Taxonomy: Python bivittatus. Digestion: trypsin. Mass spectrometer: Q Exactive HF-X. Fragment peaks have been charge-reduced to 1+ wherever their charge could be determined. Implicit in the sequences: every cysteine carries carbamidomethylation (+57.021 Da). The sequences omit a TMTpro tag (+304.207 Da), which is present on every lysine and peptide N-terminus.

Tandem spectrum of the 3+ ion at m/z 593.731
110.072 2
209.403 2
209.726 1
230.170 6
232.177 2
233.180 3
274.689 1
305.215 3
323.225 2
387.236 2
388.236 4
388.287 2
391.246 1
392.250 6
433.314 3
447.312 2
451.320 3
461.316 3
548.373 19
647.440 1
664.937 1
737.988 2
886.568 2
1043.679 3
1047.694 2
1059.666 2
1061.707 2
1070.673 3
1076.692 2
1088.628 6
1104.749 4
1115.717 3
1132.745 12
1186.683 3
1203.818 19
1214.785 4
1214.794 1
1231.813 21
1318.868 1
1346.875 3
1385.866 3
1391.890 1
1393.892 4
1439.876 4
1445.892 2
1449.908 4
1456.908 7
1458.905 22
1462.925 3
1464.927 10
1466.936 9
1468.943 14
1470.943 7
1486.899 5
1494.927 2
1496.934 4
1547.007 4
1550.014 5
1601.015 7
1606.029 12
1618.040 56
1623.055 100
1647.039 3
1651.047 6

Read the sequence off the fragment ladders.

The precursor ion (m/z 593.731, charge 3+) has a neutral mass of 1778.171 Da.

Reading from the C-terminal end, the y series starts at water plus a proton (19.018):
y1 451.320: +432.302 = K(+304.21)
y2 548.373: +97.053 = P
y3 647.440: +99.067 = V
y 886.568: +239.128 = an unread stretch
y 1318.868: +432.300 = K(+304.21)
From the final y ion to the full peptide (MH+): 460.31 = R with the terminal +304.21

b-ion ladder, read starting at the N-terminus, from a single proton (1.007):
b1 461.316: +460.309 = R with the terminal +304.21
b 1061.707: +600.391 = an unread stretch
b 1132.745: +71.038 = A
b 1231.813: +99.068 = V
Spacing between the final b ion and MH+ minus water: 529.35 = tentatively K(+304.21) + P, order unknown

Between the cleavages of b 1061.707 and y 886.568, by the precursor mass: 168.09 = tentatively A + P, order unknown

Putting the steps together: RK{168.09}AVPK. This is not a full sequence.

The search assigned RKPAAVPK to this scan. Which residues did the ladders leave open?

- PA: calculated 168.090, observed 168.09
Calculated mass 1778.171 Da; observed 1778.171 Da.

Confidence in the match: 0.99
Fragment matches:
274.689  y2²⁺
305.215  intact tag
447.312  b2²⁺
451.320  y1
461.316  b1
548.373  y2
647.440  y3
664.937  b7²⁺
886.568  y6
1061.707  b4
1104.749  a5
1115.717  b5-NH3
1132.745  b5
1203.818  a6
1214.785  b6-NH3
1231.813  b6
1318.868  y7